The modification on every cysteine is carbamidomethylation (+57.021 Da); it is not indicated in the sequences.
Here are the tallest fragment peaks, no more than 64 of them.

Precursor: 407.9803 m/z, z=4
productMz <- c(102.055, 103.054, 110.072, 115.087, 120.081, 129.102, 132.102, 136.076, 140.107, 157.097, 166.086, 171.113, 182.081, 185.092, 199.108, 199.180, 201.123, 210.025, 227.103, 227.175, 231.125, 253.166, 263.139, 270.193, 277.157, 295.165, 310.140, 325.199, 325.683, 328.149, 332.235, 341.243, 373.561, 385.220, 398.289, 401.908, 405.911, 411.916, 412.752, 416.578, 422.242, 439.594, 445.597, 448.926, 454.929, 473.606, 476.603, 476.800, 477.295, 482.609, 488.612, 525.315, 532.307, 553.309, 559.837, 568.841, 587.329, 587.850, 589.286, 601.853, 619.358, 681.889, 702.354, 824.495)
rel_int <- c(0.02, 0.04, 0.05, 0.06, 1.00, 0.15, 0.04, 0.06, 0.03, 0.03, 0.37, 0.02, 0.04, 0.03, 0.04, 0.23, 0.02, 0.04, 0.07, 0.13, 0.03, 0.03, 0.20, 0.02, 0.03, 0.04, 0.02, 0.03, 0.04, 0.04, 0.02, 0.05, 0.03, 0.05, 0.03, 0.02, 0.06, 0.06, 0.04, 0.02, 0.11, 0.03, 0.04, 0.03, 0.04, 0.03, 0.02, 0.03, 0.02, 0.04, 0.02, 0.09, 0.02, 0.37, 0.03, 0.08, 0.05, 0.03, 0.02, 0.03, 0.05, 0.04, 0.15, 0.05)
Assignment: IRKPTLDKPSPETF
Reliability: confident, 99%
Calculated monoisotopic mass: 1627.8934 Da | Mass error: -0.8 ppm | Share of listed intensity explained: 41% | Backbone bonds with an ion: 8 of 13 | Protein match: Very-long-chain 3-oxoacyl-CoA reductase (HSD17B12, Q53GQ0) | Position in protein: 242-255
Fragment annotation: [(120.081, "imm F"), (166.086, "y1"), (568.841, "b10++"), (411.916, "b11+++"), (824.495, "b7"), (328.149, "int(PET)"), (454.929, "b12+++"), (412.752, "b7++"), (681.889, "b12++"), (398.289, "b3"), (559.837, "b10-H2O++"), (253.166, "b2-NH3"), (476.800, "b8++"), (270.193, "b2"), (488.612, "b13+++"), (102.055, "imm E"), (310.140, "int(PET-H2O)")]

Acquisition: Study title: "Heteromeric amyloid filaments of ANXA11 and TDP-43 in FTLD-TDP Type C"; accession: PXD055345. The sample was sourced from Homo sapiens. Recorded for this sample: material: prefrontal cortex, sarkosyl-insoluble filament extract; clinical group: FTLD-TDP type C; extract: sarkosyl-insoluble, chymotrypsin digest; fraction: 4. Protein cleavage by chymotrypsin. Fragment spectra were generated by HCD and measured on Q Exactive Plus.